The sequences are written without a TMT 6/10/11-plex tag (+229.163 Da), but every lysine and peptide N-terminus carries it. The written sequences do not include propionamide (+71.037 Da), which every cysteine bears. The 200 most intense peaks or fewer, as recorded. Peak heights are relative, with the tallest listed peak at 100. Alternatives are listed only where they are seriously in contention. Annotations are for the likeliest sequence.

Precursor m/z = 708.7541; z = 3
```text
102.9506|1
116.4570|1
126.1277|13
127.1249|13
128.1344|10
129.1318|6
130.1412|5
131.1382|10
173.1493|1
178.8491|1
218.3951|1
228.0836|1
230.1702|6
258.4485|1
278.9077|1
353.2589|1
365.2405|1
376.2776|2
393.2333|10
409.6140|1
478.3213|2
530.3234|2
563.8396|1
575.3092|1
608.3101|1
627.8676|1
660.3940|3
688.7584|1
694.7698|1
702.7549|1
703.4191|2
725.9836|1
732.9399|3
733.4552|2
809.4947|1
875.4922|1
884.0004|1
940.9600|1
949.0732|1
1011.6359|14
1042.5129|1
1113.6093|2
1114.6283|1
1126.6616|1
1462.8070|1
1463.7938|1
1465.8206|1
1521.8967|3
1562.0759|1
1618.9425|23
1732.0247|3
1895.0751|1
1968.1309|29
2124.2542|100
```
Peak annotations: [(126.1277, "reporter"), (127.1249, "reporter"), (128.1344, "reporter"), (129.1318, "reporter"), (130.1412, "reporter"), (131.1382, "reporter"), (230.1702, "tag ion"), (365.2405, "a(1)"), (376.2776, "y(1)"), (393.2333, "b(1)"), (478.3213, "a(2)"), (563.8396, "y(5)++"), (627.8676, "y(6)++"), (660.3940, "b(4)"), (702.7549, "p-H2O+++"), (732.9399, "y(8)++"), (1011.6359, "y(4)"), (1113.6093, "b(8)"), (1126.6616, "y(5)"), (1521.8967, "y(9)"), (1618.9425, "y(10)"), (1732.0247, "y(11)"), (2124.2542, "p")]
Candidate: YLPGPLQDMFKK
Reliability: 0.99
Molecular formula: C92[13C]12H165N18[15N]3O23S | Monoisotopic mass: 2123.2422 Da | Error: -0.8 ppm | Intensity explained: 80% | Cleavages seen: 8 of 11 | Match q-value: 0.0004 | Observed mass: 2123.240 Da | Order not fixed by the main ion series: P5-L6, M9-K11

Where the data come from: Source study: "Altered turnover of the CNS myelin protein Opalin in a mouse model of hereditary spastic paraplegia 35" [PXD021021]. Sample organism: Mus musculus. The sample: material: brain myelin; mixed conditions: wild type and FA2H knockout at 6, 13 and 17 months. The proteins had been digested by trypsin. Instrument used: LTQ Orbitrap Velos. These are deconvoluted peaks, so an ion of higher charge, the precursor included, can appear at its 1+ m/z.